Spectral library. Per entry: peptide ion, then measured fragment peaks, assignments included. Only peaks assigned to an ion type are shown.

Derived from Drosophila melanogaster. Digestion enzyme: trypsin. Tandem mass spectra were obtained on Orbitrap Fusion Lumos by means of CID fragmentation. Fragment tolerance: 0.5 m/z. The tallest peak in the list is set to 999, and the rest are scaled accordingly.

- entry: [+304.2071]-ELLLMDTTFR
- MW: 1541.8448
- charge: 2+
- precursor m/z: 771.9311
Product m/z Int.        assignment
===================================
305.15      85          y2-NH3
434.24      205         b1
524.31      999         y4
547.37      224         b2
548.32      82          b2 isotope
660.39      234         b3
883.40      101         y7
904.57      83          b5
996.65      74          y8
1019.56     487         b6
1109.62     65          y9
1351.65     59          b9-NH3
END
Probability correct: 0.98

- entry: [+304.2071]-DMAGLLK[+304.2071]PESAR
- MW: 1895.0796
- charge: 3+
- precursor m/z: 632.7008
Product m/z Int.        assignment
===================================
333.23      134         y3
420.24      255         b1
496.48      60          y6^2+
551.28      67          b2
552.76      78          y7^2+
559.27      446         y5
560.28      103         y5 isotope
622.26      54          b3
669.45      999         b7^2+
673.63      80          y10^2+
679.48      78          b4
739.04      814         y11^2+
782.62      426         b9^2+
792.49      138         b5
826.23      61          b10^2+
861.60      296         b11^2+
991.71      84          y6
END
Probability correct: 0.99

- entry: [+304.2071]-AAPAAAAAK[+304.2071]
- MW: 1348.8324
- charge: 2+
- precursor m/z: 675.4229
Product m/z Int.        assignment
===================================
348.26      83          a1
376.28      511         b1
447.32      851         b2
451.31      245         y1
522.35      228         y2
593.40      215         y3
594.51      87          y3 isotope
615.45      184         b4
647.43      137         y4-NH3
664.47      221         y4
666.41      589         prec-H2O^2+
668.30      79          b5-H2O
686.42      143         b5
735.49      137         y5
757.50      166         b6
828.43      233         b7
899.55      203         b8
903.60      999         y7
904.59      150         y7 isotope
974.65      483         y8
END
Probability correct: 0.99

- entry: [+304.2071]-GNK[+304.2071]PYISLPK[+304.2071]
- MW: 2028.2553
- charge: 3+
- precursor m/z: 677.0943
Product m/z Int.        assignment
===================================
451.33      131         y1
454.79      211         b3^2+
548.41      999         y2
549.39      171         y2 isotope
585.05      209         b5^2+
632.34      54          b6-H2O^2+
641.53      508         b6^2+
661.47      102         y3
671.13      83          prec-H2O^3+
685.04      280         b7^2+
732.68      423         b8-H2O^2+
741.38      519         b8^2+
748.49      264         y4
749.44      80          y4 isotope
861.61      65          y5
1121.74     123         y7
1122.79     69          y7 isotope
END
Probability correct: 0.99